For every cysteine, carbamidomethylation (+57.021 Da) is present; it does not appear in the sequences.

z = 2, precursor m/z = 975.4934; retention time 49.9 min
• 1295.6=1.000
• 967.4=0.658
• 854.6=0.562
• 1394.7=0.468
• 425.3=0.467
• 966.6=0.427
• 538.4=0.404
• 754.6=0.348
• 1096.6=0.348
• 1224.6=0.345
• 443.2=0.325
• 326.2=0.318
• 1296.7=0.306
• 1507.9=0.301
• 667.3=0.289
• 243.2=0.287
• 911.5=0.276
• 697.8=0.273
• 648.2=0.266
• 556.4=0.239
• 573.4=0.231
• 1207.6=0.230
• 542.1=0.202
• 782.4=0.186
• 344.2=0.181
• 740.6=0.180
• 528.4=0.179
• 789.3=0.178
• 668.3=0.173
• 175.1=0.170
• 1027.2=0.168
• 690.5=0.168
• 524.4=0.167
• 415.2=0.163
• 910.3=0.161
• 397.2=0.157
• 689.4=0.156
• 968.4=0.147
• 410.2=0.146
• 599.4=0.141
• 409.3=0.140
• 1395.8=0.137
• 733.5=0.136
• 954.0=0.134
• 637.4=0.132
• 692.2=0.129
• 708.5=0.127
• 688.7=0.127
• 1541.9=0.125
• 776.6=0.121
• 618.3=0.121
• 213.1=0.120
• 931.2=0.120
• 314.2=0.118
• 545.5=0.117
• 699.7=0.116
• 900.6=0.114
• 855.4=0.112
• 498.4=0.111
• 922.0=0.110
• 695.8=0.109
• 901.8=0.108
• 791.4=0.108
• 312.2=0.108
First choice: LETVLVAQEGKDEESFR
Reliability: confident
PTMs: none; Formula: C84H136N22O31; Calculated mass: 1948.9742 Da; Explained intensity: 62%; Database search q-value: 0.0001; Precursor neutral mass: 1948.972 Da
Annotated peaks: 175.1: y1, 409.3: y3, 538.4: y4, 667.3: y5, 782.4: y6, 967.4: y8, 1096.6: y9, 1224.6: y10, 1295.6: y11, 1394.7: y12, 1507.9: y13, 754.6: y13++, 243.2: b2, 344.2: b3, 443.2: b4, 556.4: b5, 1541.9: b14, 1207.6: y10-NH3, 326.2: b3-H2O, 425.3: b4-H2O, 637.4: b6-H2O, 708.5: b7-H2O, 528.4: a5, 854.6: b8 or y15++, 910.3: y7 or y16-H2O++, 966.6: prec-H2O++, 968.4: y8 M+1, 1296.7: y11 M+1

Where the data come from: Taxon: Methylorubrum extorquens PA1. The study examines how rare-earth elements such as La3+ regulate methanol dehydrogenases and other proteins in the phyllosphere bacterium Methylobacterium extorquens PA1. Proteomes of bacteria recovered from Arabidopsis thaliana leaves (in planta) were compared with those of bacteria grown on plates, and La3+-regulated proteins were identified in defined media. Sample conditions: strain: PA1; material: bacterial cells. Proteolysis: trypsin. Acquired on Orbitrap Fusion with HCD. Fragment masses are of low resolution, good to about 0.5 m/z.